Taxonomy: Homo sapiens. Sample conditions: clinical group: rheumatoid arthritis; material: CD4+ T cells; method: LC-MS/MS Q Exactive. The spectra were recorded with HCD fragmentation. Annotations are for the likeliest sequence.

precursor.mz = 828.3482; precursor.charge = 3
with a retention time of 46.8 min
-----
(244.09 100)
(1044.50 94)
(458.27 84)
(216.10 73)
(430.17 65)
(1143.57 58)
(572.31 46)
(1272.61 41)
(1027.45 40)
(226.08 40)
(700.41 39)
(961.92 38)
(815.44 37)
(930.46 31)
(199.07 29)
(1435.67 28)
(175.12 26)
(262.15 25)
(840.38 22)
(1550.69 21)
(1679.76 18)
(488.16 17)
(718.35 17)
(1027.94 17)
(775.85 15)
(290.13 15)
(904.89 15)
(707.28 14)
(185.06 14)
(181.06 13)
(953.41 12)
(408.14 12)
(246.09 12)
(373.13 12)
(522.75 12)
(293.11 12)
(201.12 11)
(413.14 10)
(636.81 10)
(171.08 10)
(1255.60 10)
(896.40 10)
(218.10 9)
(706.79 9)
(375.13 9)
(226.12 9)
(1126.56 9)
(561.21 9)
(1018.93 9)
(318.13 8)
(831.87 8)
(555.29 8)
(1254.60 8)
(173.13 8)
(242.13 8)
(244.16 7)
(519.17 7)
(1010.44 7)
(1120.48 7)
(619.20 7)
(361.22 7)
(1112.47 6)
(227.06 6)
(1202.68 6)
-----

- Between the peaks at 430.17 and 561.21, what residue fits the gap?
  They sit 131.04 apart, and that matches methionine (M) (residue mass 131.04).

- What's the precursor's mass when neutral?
  2482.023 Da. Working: subtract the proton mass 1.00728 from the m/z, then multiply by 3.

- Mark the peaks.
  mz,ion
175.12,y1
216.10,a2
226.08,b2-H2O
227.06,b2-NH3
244.09,b2
246.09,internal MN
262.15,y2
290.13,internal WM-CO
293.11,internal YE
318.13,internal WM
361.22,y3
373.13,internal NEE
375.13,internal MNE
408.14,internal EDY
413.14,b3-NH3
430.17,b3
458.27,y4
488.16,internal NEED
522.75,y9++
555.29,y5-NH3
561.21,b4
572.31,y5
636.81,y11++
700.41,y6
718.35,y12++
775.85,y13++
815.44,y7
831.87,y14-NH3++
840.38,y14++
896.40,y15-NH3++
904.89,y15++
930.46,y8
953.41,y16-NH3++
961.92,y16++
1018.93,y17-NH3++
1027.45,y17++
1044.50,y9
1120.48,y18++
1126.56,y10-NH3
1143.57,y10
1254.60,y11-H2O
1255.60,y11-NH3
1272.61,y11
1435.67,y12
1550.69,y13
1679.76,y14

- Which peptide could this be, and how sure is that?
  NEWMNEEDYEVNDDKNPVSR
Probability: 0.99

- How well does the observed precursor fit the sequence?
  Against the calculated m/z of 828.3520, the error is -4.6 ppm.